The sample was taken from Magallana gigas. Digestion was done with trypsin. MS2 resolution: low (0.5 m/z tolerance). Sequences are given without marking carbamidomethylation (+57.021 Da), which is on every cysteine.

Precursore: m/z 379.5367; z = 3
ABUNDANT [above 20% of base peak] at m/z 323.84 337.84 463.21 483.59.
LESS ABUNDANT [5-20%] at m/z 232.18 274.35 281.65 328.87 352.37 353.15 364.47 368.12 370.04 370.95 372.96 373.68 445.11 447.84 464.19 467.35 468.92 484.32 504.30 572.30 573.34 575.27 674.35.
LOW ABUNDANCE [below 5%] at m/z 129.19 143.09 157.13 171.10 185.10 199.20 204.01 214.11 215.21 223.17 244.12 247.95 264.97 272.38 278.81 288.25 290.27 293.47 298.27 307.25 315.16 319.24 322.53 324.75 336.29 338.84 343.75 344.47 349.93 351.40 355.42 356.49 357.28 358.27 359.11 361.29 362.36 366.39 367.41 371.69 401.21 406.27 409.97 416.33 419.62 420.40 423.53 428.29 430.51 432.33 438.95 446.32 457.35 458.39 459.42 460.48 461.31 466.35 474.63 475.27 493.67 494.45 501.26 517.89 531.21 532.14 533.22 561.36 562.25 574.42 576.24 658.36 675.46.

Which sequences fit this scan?
  GIKEFVGSDGK | 0.99

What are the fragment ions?
| m/z | ion |
|---|---|
| 171.10 | b2+ |
| 232.18 | y5++ |
| 319.24 | y3+ |
| 337.84 | b6++ |
| 373.68 | prec-H2O+++ |
| 406.27 | y4+ |
| 463.21 | y5+ |
| 464.19 | y5+ M+1 |
| 483.59 | y9++ |
| 562.25 | y6+ |
| 575.27 | b5+ |
| 576.24 | b5+ M+1 |
| 674.35 | b6+ |
| 675.46 | b6+ M+1 |

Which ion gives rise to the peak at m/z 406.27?
At m/z 406.27 the ion is y4+, which denotes the last 4 residues (SDGK), charge 1+.

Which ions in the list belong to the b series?
b2, b5 and b6.

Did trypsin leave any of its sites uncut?
1 found, after K3.

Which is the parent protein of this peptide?
Apoptosis-inducing factor 3 (CGI_10006300, K1QFI3), residues 683 to 693; it is shared, with other genes numbering 5.